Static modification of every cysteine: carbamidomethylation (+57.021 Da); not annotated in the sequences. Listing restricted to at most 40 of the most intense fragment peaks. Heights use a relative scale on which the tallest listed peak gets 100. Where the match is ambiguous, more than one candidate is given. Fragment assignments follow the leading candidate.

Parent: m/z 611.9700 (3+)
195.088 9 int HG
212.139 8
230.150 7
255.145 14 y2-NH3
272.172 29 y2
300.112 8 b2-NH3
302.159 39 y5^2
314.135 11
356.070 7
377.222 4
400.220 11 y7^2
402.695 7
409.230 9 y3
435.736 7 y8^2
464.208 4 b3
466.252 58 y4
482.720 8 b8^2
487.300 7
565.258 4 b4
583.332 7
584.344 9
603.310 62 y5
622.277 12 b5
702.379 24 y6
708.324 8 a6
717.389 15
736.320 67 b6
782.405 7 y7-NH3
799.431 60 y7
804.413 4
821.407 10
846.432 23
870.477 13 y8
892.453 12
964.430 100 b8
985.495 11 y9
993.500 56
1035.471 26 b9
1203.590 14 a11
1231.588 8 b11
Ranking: {"CRFTGNLDAPVHGHPR": "near certain, 99%"}
Mods: only the fixed ones
Elemental formula: C78H120N28O22S
Theoretical neutral mass: 1832.8853 Da
Error: +1.6 ppm
Bonds covered: 12 of 15
Protein match: Flagellar radial spoke protein-like (LMXM_08_29_0660, E9AM12)
Protein positions: 290-305
Species: Leishmania mexicana
Measured neutral mass: 1832.888 Da
Order not fixed by the main ion series: C1-F3, P15-R16

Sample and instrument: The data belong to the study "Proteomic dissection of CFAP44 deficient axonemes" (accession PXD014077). Sample: Leishmania mexicana MHOM/GT/2001/U1103. Sample conditions: strain: MHOM/GT/2001/U1103 Cas9 T7; material: flagellar skeletons (axonemes) of promastigotes; genotype: parental (Cas9 T7); extract: detergent- and salt-insoluble flagellar skeleton fraction. Enzyme: trypsin. Fragmentation was carried out by HCD, with Q Exactive as the instrument.